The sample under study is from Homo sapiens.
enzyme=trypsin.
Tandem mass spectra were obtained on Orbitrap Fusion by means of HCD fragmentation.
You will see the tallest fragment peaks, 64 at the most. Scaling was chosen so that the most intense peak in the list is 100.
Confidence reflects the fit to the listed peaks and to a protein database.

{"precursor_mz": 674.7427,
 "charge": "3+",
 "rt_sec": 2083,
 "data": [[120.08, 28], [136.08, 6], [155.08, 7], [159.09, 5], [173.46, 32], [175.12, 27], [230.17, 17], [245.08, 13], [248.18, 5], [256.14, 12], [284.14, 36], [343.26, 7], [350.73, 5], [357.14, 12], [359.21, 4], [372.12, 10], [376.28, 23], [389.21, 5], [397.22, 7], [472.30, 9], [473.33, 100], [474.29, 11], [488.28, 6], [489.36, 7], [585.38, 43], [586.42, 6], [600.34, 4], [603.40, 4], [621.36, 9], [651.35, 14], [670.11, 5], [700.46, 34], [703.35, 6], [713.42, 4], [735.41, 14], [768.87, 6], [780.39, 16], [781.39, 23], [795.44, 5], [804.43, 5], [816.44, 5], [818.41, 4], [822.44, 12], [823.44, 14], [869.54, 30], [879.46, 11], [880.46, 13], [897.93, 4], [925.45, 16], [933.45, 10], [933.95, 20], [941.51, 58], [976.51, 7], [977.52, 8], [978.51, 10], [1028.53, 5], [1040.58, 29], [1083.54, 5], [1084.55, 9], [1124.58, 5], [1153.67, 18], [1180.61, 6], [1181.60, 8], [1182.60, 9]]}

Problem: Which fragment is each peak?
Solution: 376.28 y1, 473.33 y2, 586.42 y3, 869.54 y5, 359.21 b1, 472.30 b2, 585.38 b3, 941.51 b7, 1040.58 b8, 1153.67 b9, 357.14 int. PSGD, 397.22 int. IPW, 159.09 imm(W), 230.17 tag ion

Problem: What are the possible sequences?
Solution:
1) (tmt)-ELLPSGDVIPWIPK(tmt) [very high]

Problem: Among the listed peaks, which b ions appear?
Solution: b1, b2, b3, b7, b8 and b9.

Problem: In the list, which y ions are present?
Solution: y1, y2, y3 and y5.

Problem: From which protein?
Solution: Regulator of G-protein signaling protein-like (RGSL1, A5PLK6), residues 457 to 470.

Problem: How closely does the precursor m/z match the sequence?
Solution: By calculation the m/z is 674.7395, which means an error of +4.7 ppm.